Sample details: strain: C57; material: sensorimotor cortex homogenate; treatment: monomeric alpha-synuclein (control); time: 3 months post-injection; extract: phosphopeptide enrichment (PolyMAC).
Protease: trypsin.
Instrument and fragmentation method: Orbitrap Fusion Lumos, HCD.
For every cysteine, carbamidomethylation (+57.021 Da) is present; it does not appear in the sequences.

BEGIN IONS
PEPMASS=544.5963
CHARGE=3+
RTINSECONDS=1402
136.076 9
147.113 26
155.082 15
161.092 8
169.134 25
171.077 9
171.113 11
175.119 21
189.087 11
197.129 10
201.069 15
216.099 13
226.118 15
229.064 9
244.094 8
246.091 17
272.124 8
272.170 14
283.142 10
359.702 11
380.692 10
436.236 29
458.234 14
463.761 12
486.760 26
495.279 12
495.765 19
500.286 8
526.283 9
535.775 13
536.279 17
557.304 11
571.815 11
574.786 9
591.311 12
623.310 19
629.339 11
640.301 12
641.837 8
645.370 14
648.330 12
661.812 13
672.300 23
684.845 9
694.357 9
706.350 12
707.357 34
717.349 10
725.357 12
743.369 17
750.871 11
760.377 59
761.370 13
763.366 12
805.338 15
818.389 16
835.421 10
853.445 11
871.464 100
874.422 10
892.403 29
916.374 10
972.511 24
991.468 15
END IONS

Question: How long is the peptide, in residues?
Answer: It has 14 residues.

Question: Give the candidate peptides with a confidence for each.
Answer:
1) MNEDGLTPEQRVDK, 0.99

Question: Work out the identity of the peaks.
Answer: y(1) at 147.113 | y(5) at 645.370 | y(7) at 871.464 | y(7)++ at 436.236 | y(8) at 972.511 | y(8)++ at 486.760 | y(10)++ at 571.815 | y(13)++ at 750.871 | b(2) at 246.091 | y(4)-NH3 at 500.286 | y(12)-H2O++ at 684.845 | b(2)-NH3 at 229.064 | internal PEQRVD at 725.357

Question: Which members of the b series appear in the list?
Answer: b2.